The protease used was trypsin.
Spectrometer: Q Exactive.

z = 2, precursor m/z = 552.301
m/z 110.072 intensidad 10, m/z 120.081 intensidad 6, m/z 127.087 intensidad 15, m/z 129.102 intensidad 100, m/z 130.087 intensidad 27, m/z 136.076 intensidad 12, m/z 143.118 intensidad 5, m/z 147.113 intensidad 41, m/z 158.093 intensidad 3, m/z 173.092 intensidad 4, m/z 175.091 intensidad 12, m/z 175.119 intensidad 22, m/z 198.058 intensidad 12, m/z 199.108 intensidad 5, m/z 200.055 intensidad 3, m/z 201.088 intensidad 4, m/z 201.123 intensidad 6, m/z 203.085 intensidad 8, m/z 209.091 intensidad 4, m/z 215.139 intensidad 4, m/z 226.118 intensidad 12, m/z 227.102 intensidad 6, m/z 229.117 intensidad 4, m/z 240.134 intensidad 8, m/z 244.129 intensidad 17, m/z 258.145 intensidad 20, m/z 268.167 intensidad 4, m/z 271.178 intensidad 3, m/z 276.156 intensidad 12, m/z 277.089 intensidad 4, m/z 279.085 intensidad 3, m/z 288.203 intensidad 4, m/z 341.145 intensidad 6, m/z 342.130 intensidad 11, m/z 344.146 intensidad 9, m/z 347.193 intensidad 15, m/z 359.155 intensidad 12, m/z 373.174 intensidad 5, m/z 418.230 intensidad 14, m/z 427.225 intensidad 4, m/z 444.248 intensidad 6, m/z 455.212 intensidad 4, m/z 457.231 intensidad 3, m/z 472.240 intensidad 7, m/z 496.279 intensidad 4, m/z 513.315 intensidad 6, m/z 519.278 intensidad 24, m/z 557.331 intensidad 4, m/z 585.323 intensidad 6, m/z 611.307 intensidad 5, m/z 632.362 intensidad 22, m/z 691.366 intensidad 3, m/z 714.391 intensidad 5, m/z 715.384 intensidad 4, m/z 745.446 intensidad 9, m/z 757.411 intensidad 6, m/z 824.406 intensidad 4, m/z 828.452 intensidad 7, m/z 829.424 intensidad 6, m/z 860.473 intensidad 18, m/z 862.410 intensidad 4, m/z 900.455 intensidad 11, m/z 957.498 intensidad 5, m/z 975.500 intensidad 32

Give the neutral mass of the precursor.
Neutral mass = 2 × (m/z − 1.00728) = 1102.587 Da.

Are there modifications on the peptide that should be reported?
No.

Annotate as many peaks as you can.
147.113 (y1 +K) | 276.156 (y2 +E) | 347.193 (y3 +A) | 418.230 (y4 +A) | 519.278 (y5 +T) | 632.362 (y6 +I) | 745.446 (y7 +I) | 860.473 (y8 +D) | 975.500 (y9 +D) | 244.129 (b2 +KD) | 359.155 (b3 +D) | 472.240 (b4 +I) | 585.323 (b5 +I) | 757.411 (b7 +TA) | 828.452 (b8 +A) | 957.498 (b9 +E) | 129.102 (y1-18) | 130.087 (y1-17) | 258.145 (y2-18) | 226.118 (b2-18) | 227.102 (b2-17) | 341.145 (b3-18) | 342.130 (b3-17) | 455.212 (b4-17) | 444.248 (a4) | 557.331 (a5) | 173.092 (internal TA) | 201.088 (internal AE) | 201.123 (internal DI-28) | 215.139 (internal IT) | 229.117 (internal DI) | 344.146 (internal DDI) | 373.174 (internal TAAE) | 457.231 (internal DDII)

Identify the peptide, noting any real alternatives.
KDDIITAAEK
P(correct): 99%

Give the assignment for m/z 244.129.
At m/z 244.129 the ion is b2, which denotes the first 2 residues (KD), charge 1+.

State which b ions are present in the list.
b2, b3, b4, b5, b7, b8 and b9.